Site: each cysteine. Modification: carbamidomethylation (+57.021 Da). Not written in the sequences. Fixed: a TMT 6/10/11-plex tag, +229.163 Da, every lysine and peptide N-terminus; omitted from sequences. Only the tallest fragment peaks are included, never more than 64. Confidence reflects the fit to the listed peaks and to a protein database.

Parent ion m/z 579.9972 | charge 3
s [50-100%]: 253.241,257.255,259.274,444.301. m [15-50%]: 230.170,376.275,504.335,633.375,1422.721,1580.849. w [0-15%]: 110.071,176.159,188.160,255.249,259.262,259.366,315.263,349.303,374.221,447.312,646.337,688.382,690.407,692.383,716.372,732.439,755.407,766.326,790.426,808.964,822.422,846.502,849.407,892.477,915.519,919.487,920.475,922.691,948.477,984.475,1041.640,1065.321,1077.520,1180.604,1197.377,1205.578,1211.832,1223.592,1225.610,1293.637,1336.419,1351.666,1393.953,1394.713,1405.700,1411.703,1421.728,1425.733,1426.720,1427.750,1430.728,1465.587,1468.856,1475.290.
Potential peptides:
- GSKDCVEGAK [90%]
Mods: only the fixed ones | Chemical formula: C65[13C]12H131N16[15N]3O23S | Share of listed intensity explained: 17% | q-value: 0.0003 | Precursor neutral mass: 1736.970 Da | Order not fixed by the main ion series: G1-S2, K3-D4
Fragment ions: 230.170: intact tag; 374.221: b2; 376.275: y1; 447.312: y2; 504.335: y3; 633.375: y4; 646.337: b8^2; 732.439: y5; 846.502: b4; 892.477: y6

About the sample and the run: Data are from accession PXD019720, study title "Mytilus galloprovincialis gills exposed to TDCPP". The sample originates from Mytilus galloprovincialis. Sample conditions: run type: fraction series; material: gills; mixed conditions: control, solvent control (acetone) and TDCPP 10 µg/L at 7 and 28 days; extract: high pH reversed-phase peptide fraction; fraction: fraction 4. The sample was digested using trypsin. MS used: LTQ Orbitrap Elite.